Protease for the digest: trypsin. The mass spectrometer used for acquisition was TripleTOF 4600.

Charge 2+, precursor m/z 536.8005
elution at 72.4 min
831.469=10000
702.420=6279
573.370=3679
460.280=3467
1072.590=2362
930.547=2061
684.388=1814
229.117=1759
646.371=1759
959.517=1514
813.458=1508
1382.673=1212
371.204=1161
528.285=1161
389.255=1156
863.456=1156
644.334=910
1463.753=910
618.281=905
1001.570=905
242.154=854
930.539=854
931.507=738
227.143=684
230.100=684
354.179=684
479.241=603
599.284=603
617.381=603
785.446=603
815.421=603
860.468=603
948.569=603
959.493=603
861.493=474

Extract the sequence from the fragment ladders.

Converting the precursor at m/z 536.8005 (2+) to neutral mass gives 1071.586 Da.

y ions, from the C-terminus, starting at water plus a proton (19.018):
y? 389.255: +370.237 = an unread stretch
y? 460.280: +71.025 = A
y? 573.370: +113.090 = L/I
y? 702.420: +129.050 = E
y? 831.469: +129.049 = E
y? 930.539: +99.070 = V
y? 1001.570: +71.031 = A
MH+ - last y ion: 71.02 = A

The steps fix AAVEELA[370.237 Da], where a mass stands for residues that they leave open. Each L may be isoleucine.

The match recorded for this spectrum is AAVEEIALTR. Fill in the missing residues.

Gap 370.237 -> LTR (370.233)
Peptide mass: 1071.592 Da (calculated).

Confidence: 0.90
Labelled peaks: y(3) +LTR 389.255, y(4) +A 460.280, y(5) +I 573.370, y(6) +E 702.420, y(7) +E 831.469, y(8) +V 930.539, y(9) +A 1001.570, b(3) +AAV 242.154, y(7)-H2O 813.458, p-NH3++ 528.285